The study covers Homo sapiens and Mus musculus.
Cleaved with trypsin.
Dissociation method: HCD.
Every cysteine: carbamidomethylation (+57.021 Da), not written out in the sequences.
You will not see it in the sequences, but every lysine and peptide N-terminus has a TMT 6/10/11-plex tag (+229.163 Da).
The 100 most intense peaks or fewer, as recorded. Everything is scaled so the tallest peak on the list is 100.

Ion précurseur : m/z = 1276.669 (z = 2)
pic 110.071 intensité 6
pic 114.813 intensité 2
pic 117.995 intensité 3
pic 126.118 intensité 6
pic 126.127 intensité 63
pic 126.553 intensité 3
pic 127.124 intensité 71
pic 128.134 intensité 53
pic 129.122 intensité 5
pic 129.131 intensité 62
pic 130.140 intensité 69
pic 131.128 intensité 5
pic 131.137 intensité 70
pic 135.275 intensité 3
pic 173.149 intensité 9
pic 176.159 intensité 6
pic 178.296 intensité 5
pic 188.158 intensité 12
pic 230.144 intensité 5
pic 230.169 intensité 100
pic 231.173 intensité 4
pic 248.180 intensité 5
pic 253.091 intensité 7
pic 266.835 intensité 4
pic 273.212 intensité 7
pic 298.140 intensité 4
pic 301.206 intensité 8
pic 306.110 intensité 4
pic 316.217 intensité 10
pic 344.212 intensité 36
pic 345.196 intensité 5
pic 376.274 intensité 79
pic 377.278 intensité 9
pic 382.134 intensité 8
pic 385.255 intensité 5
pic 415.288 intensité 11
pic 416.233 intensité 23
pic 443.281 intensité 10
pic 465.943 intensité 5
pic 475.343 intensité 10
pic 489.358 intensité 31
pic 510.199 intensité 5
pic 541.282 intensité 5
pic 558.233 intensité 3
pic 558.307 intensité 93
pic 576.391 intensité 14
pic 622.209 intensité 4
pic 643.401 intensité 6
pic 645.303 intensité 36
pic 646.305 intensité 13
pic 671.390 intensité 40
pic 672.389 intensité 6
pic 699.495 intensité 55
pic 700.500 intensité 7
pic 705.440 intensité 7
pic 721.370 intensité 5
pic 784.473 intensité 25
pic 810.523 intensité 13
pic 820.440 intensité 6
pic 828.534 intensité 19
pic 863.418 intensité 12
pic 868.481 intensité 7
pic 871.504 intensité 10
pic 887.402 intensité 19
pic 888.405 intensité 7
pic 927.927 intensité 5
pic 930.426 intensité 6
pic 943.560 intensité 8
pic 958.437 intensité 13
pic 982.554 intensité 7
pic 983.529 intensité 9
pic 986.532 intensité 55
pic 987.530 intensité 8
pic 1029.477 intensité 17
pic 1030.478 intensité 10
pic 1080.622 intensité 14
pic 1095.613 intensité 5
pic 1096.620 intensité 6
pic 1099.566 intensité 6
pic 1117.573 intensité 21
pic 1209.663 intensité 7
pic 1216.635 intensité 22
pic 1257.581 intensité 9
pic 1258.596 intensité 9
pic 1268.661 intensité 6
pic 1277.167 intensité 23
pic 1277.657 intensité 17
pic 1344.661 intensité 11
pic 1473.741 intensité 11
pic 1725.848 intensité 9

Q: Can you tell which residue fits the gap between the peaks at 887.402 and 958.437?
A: That is a gap of 71.035, so it matches alanine (A) (residue mass 71.037).

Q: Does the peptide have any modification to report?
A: The answer is no.

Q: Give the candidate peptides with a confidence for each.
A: ADNDAGNAAIDSLLNYETVK
Probability: 99%

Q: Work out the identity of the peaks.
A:
m/z 230.169: tag ion
m/z 376.274: y1
m/z 127.124: tag reporter
m/z 131.137: tag reporter
m/z 130.140: tag reporter
m/z 126.127: tag reporter
m/z 129.131: tag reporter
m/z 128.134: tag reporter
m/z 645.303: b4
m/z 416.233: b2
m/z 887.402: b7
m/z 1029.477: b9
m/z 576.391: y3
m/z 646.305: b4 isotope
m/z 958.437: b8
m/z 475.343: y2
m/z 1030.478: b9 isotope
m/z 377.278: y1 isotope
m/z 1257.581: b11
m/z 301.206: b1
m/z 273.212: a1
m/z 705.440: y4
m/z 888.405: b7 isotope
m/z 126.118: tag reporter
m/z 1096.620: y7 isotope
m/z 1095.613: y7
m/z 231.173: tag ion isotope

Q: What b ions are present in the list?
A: b1, b2, b4, b7, b8, b9 and b11.

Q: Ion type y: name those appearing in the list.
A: y1, y2, y3, y4 and y7.